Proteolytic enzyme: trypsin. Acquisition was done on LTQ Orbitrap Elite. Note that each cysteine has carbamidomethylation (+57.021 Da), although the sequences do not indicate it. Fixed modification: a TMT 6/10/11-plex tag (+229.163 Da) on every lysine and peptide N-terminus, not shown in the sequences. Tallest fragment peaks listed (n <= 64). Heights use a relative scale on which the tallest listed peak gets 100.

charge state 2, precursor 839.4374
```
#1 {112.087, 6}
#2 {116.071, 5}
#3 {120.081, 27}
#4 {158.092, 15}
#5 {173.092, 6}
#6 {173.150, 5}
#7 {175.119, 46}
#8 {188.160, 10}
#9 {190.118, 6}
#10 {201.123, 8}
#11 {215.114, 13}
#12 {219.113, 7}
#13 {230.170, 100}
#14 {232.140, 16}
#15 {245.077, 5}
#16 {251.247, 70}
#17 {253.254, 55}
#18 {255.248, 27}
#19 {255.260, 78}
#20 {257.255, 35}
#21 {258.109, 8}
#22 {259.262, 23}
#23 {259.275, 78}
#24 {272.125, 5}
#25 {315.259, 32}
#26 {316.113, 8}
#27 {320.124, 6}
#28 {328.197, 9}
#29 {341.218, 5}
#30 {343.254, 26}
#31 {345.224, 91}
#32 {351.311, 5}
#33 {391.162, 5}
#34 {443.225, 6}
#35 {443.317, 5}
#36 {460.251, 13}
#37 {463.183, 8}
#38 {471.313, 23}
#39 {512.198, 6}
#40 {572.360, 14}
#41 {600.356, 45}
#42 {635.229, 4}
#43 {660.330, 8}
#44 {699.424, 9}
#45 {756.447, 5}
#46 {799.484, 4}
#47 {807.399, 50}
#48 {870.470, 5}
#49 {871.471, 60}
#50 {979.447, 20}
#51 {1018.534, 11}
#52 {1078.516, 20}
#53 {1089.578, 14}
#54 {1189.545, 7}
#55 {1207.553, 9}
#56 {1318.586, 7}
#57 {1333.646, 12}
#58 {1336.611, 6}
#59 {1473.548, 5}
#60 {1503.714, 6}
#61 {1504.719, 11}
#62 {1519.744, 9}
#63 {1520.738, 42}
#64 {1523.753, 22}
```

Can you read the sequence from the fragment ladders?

The precursor, m/z 839.4374 with charge state 2+, has neutral mass 1676.860 Da.

y ions read from the C-terminal end; the starting point is water plus a proton (19.018):
y1 175.119: +156.101 = R
y2 232.140: +57.021 = G
y3 345.224: +113.084 = L/I
y4 460.251: +115.027 = D
y6 660.330: +200.079 = possibly A + E
y7 807.399: +147.069 = F
y9 979.447: +172.048 = possibly D + G
y10 1078.516: +99.069 = V
y11 1207.553: +129.037 = E
Whole peptide (MH+) minus the last y ion: 470.31 = possibly L/I + Q, after taking off the terminal +229.16

In the b series, reading runs from the N-terminus and begins at a proton (1.007):
b1 343.254: +342.247 = L/I with the terminal +229.16
b2 471.313: +128.059 = Q
b3 600.356: +129.043 = E
b4 699.424: +99.068 = V
b5 756.447: +57.023 = G
b6 871.471: +115.024 = D
b7 1018.534: +147.063 = F
b8 1089.578: +71.044 = A
b10 1333.646: +244.068 = possibly D + E
Difference between MH+ less water and the last b ion: 326.21 = a stretch that the mass alone does not identify

Given the precursor mass, the b ion at 1089.578 and the y ion at 460.251 break bonds that are 129.05 apart: E

The peptide comes out as LQEVGDFAEDIGR, calculated mass 1676.857 Da. Telling L from I takes more than these masses.

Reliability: near certain, 99%
Annotation:
imm(R-NH3): 112.087
imm(F): 120.081
y1-NH3: 158.092
y1: 175.119
y2-NH3: 215.114
int. FA: 219.113
whole tag: 230.170
y2: 232.140
int. ED: 245.077
int. QE: 258.109
int. VGD: 272.125
a1: 315.259
int. AED: 316.113
int. GDF: 320.124
y3-NH3: 328.197
b1: 343.254
y3: 345.224
int. GDFA: 391.162
y4-NH3: 443.225
a2: 443.317
y4: 460.251
int. DFAE: 463.183
b2: 471.313
a3: 572.360
b3: 600.356
y6: 660.330
b4: 699.424
b5: 756.447
y7: 807.399
b6: 871.471
y9: 979.447
b7: 1018.534
y10: 1078.516
b8: 1089.578
y11-H2O: 1189.545
y11: 1207.553
y12-NH3: 1318.586
b10: 1333.646